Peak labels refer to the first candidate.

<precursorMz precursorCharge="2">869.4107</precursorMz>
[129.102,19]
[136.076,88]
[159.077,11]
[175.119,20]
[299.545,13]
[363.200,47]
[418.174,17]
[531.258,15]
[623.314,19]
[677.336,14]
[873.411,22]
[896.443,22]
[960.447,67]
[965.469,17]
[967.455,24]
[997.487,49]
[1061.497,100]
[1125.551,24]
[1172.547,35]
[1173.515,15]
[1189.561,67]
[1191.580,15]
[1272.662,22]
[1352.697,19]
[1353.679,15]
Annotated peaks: y1 +R (175.119), y3 +ST (363.200), y5 +LM[+15.9949] (623.314), y7 +SY (873.411), y8 +S (960.447), y9 +T (1061.497), y9++ (531.258), y10 +Q (1189.561), b2 +SA (159.077), b7 (677.336), y8-CH4SO (896.443), y10-CH4SO (1125.551), y10-NH3 (1172.547), b5-H2O (418.174), immonium Y (136.076)
Plausible peptides:
- SAYGGLQTSSYLM[+15.9949]STR - 99%
Modifications: oxidation on M13; Monoisotopic mass: 1736.8039 Da; Mass error: +1.7 ppm; Share of listed intensity explained: 73%; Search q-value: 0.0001; From protein: Neurofilament light polypeptide (NEFL, P07196); Protein positions: 422-437; Species: Homo sapiens; Precursor neutral mass: 1736.807 Da

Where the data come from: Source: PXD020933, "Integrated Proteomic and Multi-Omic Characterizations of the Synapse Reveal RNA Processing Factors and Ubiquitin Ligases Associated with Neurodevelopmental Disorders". Species in the dataset: Homo sapiens and Mus musculus. Sample conditions: material: fetal cortex; time: third trimester; extract: postsynaptic density fraction. Enzyme used for proteolysis: trypsin. Fragmentation was carried out by HCD, with Q Exactive as the instrument.